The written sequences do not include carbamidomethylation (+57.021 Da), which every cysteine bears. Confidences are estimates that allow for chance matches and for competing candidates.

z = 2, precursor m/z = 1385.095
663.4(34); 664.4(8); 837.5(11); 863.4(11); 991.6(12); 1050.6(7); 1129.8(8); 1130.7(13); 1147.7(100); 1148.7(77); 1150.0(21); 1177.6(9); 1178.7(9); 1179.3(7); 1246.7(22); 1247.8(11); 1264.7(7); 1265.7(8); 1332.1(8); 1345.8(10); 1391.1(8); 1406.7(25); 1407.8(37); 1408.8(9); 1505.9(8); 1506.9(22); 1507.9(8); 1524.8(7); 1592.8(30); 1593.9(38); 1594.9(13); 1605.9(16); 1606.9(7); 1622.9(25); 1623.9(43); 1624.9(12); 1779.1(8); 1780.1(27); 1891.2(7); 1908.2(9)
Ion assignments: 663.4 y6 | 1050.6 y10 | 1147.7 y11 | 1246.7 y12 | 1406.7 y13 | 1505.9 y14 | 1592.8 y15 | 863.4 b7 | 991.6 b8 | 1177.6 b9 | 1264.7 b10 | 1622.9 b13 | 1129.8 y11-H2O | 1130.7 y11-NH3 | 1345.8 b11-H2O | 1605.9 b13-NH3 | 664.4 y6 M+1 | 1148.7 y11 M+1 | 1247.8 y12 M+1 | 1606.9 b13-NH3 M+1
Suggested sequence: KSDCGEWQWSVCVPTNGDCGLGTR
How sure: highly likely, 90%
Molecular formula: C114H173N35O40S3
Share of listed intensity explained: 59%
Bonds covered: 9 of 23
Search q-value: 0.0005
Source protein: Pleiotrophin (PTN, P32760)
Organism: Gallus gallus
Observed mass: 2768.175 Da
Residues the ladder does not order: K1-W7, T15-D18, C19-R24

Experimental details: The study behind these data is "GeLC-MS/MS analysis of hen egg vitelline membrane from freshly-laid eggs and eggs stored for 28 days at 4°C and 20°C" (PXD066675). Organism: Gallus gallus. Recorded for this sample: strain: Lohmann Tradition laying hens; material: egg vitelline membrane; time: 0 days (freshly laid); treatment: none (freshly laid). The protease here was trypsin. The instrument was LTQ Orbitrap Velos. Fragments were measured at unit resolution, so match them within 0.5 m/z.